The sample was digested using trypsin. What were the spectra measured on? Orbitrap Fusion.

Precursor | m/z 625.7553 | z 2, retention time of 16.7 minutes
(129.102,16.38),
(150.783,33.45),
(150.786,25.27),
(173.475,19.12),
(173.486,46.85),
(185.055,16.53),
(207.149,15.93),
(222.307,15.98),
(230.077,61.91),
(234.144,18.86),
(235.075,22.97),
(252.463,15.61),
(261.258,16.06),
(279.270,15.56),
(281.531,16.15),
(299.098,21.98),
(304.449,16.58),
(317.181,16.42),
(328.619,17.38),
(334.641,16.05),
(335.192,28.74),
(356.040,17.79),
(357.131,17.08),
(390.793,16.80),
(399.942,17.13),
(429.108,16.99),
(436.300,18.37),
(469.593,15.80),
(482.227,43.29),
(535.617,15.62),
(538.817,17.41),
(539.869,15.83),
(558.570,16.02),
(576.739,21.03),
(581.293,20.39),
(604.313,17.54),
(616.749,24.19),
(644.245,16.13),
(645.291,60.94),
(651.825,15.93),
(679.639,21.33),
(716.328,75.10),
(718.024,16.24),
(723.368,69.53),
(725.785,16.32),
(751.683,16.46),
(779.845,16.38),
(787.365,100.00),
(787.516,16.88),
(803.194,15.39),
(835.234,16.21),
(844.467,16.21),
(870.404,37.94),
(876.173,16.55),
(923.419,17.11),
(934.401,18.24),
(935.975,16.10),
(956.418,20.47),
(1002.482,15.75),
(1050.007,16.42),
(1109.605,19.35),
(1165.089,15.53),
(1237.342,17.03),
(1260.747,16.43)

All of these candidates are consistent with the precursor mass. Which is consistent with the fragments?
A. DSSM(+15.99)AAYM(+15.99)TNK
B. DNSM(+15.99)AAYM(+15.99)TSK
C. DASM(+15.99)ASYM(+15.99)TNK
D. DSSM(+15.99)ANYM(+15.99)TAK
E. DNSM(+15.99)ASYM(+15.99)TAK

The answer is DNSM(+15.99)AAYM(+15.99)TSK, option B. Matched fragment ions of the b and y series: 0 for A, 8 for B, 0 for C, 0 for D and 4 for E.

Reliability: 99%
Identified fragments:
mz,ion
129.10,y(1)-H2O
230.08,b(2)
234.14,y(2)
299.10,b(3)-H2O
317.18,y(3)-H2O
335.19,y(3)
482.23,y(4)
581.29,y(5)-CH4SO
616.75,precursor-H2O 2+
645.29,y(5)
716.33,y(6)
723.37,y(7)-CH4SO
787.37,y(7)
870.40,y(8)-CH4SO
934.40,y(8)